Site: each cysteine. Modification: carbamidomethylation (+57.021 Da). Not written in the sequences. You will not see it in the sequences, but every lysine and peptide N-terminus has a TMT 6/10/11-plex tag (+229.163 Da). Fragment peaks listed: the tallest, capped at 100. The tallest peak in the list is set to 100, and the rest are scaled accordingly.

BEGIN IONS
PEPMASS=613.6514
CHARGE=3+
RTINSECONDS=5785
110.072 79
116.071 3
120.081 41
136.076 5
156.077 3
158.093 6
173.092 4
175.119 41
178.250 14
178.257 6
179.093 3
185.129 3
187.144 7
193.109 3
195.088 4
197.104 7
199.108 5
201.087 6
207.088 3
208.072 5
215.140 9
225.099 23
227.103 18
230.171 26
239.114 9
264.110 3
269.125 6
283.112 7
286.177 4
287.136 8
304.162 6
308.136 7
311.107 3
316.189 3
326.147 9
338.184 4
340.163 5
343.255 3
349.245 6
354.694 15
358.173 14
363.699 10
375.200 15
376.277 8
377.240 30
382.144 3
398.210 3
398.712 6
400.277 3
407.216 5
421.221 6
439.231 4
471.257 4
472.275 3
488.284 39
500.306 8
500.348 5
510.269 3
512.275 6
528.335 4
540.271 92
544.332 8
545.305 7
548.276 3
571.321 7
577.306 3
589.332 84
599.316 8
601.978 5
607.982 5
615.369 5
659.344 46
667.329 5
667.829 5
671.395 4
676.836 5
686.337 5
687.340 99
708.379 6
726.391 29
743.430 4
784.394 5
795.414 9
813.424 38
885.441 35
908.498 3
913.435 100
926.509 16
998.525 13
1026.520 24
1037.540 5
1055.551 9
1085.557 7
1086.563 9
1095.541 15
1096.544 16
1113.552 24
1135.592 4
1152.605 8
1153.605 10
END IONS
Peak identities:
| m/z | ion |
|---|---|
| 175.119 | y1 +R |
| 304.162 | y2 +E |
| 375.200 | y3 +A |
| 488.284 | y4 +I |
| 589.332 | y5 +T |
| 726.391 | y6 +H |
| 363.699 | y6 2+ |
| 813.424 | y7 +S |
| 407.216 | y7 2+ |
| 926.509 | y8 +L |
| 1055.551 | y9 +E |
| 1152.605 | y10 +P |
| 377.240 | b1 +F |
| 540.271 | b2 +M[+31.9898] |
| 687.340 | b3 +F |
| 784.394 | b4 +P |
| 913.435 | b5 +E |
| 1026.520 | b6 +L |
| 1113.552 | b7 +S |
| 158.093 | y1-NH3 |
| 287.136 | y2-NH3 |
| 358.173 | y3-NH3 |
| 471.257 | y4-NH3 |
| 571.321 | y5-H2O |
| 708.379 | y6-H2O |
| 354.694 | y6-H2O 2+ |
| 795.414 | y7-H2O |
| 398.210 | y7-H2O 2+ |
| 908.498 | y8-H2O |
| 1037.540 | y9-H2O |
| 1095.541 | b7-H2O |
| 667.329 | b9-H2O 2+ |
| 349.245 | a1 |
| 512.275 | a2 |
| 659.344 | a3 |
| 885.441 | a5 |
| 998.525 | a6 |
| 1085.557 | a7 |
| 173.092 | internal AE-CO |
| 185.129 | internal IA |
| 187.144 | internal TI-CO |
| 197.104 | internal SH-CO |
| 199.108 | internal PE-CO |
| 201.087 | internal AE |
| 207.088 | internal SH-H2O |
| 215.140 | internal TI |
| 225.099 | internal SH |
| 227.103 | internal PE |
| 239.114 | internal HT |
| 283.112 | internal M[+31.9898]F-CO |
| 286.177 | internal TIA |
| 308.136 | internal SHT-H2O |
| 311.107 | internal M[+31.9898]F |
| 326.147 | internal SHT |
| 338.184 | internal LSH |
| 439.231 | internal LSHT |
| 110.072 | immonium H |
| 120.081 | immonium F |
| 230.171 | tag ion |
| 667.829 | b9-H2O 2+ isotope |
| 1086.563 | a7 isotope |
| 1096.544 | b7-H2O isotope |
| 1153.605 | y10 isotope |
Best candidate: FM[+31.9898]FPELSHTIAER
Confidence in the match: good, 90%
Alternative assignments: nothing close
Modified residues: dioxidation on M2
Elemental formula: C80[13C]4H128N19[15N]O24S
Calculated mass: 1837.9236 Da
Precursor mass error: +4.8 ppm
Share of listed intensity explained: 87%
Cleavages seen: 12 of 12
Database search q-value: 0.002
From protein: Cysteine-rich domain-containing protein (Dhaf_2911, B8FYL1)
Protein positions: 278-290
Order taken from the database: none

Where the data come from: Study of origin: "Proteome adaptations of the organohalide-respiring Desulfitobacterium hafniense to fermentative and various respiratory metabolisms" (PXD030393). Organism(s): Desulfitobacterium hafniense DCB-2. Conditions of this sample: strain: DCB-2; material: cells; extract: OFF-Gel peptide fraction; fraction: 05. Enzymatic digestion was performed using trypsin. The peptide ions were fragmented by HCD; the mass spectrometer was Orbitrap Fusion Lumos.